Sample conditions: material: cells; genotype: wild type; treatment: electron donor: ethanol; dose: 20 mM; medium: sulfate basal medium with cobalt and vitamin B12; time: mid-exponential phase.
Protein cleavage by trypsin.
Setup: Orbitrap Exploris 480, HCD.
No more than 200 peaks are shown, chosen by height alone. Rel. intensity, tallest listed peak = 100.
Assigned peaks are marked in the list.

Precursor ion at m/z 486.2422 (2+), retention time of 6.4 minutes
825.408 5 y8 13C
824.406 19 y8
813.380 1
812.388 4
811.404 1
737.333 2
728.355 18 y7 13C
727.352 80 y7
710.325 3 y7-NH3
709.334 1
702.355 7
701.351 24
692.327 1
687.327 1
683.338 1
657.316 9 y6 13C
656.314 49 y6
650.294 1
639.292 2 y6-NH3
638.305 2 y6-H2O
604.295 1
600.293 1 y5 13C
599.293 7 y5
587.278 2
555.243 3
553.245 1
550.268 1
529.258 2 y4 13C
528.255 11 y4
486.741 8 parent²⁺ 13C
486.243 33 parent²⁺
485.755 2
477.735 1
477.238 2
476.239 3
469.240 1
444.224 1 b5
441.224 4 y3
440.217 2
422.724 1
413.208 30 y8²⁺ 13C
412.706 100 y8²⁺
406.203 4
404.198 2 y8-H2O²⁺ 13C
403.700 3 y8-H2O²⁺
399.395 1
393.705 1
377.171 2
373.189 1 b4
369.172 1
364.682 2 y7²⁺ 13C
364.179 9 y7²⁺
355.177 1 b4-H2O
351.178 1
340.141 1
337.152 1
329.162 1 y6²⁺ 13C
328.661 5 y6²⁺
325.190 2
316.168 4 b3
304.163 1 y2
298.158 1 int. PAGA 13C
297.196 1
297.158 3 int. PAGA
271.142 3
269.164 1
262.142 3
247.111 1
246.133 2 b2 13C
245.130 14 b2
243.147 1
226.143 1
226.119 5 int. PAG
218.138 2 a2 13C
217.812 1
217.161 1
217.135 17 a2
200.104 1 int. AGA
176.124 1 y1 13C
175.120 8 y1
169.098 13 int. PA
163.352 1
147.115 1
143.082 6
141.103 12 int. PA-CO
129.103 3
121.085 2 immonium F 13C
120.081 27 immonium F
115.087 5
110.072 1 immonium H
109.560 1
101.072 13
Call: FPAGASHER
Confidence in the match: 99%
PTMs: none
Monoisotopic mass: 970.4621 Da
Error: +8.0 ppm
Backbone bonds with an ion: 8 of 8
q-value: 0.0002
Protein match: Glycosyl transferase (C3Y92_12090, A0A4P6HPB0)
Residues whose order the peaks leave open: none